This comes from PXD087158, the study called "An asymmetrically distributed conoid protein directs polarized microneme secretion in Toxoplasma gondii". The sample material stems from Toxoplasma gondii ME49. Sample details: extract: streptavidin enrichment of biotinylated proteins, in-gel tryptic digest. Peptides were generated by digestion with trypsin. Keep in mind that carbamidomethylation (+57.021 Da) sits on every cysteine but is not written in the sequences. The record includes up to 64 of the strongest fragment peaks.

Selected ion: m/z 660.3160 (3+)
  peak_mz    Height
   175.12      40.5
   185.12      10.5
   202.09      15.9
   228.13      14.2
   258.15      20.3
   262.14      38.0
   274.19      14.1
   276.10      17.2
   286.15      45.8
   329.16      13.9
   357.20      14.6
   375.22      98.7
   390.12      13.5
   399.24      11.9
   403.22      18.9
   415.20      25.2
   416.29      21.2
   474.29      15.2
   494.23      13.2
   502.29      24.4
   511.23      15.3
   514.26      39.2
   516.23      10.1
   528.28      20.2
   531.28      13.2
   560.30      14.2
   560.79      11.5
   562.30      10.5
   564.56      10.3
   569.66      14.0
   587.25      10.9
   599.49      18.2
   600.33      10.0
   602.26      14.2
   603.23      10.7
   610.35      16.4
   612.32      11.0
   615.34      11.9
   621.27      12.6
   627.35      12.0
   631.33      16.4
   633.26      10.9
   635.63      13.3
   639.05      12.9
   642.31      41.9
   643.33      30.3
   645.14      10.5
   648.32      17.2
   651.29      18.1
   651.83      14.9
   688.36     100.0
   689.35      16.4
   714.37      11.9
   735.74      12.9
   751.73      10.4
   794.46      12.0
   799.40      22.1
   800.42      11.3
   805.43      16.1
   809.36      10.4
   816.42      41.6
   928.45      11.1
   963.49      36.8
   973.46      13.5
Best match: LNSNVVNDCFQGEVEVR (confidence 99%)
Modified residues: only the fixed ones; Share of listed intensity explained: 30%; Cleavages seen: 11 of 16; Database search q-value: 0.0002; Neutral mass: 1977.926 Da; Order not fixed by the main ion series: L1-N2, S3-V5, N7-C9
Interpreted peaks:
175.12,y1
228.13,b2
274.19,y2
403.22,y3
415.20,int(NSNV)
502.29,y4
528.28,b5
627.35,b6
631.33,y5
688.36,y6
799.40,y7-NH3
816.42,y7
963.49,y8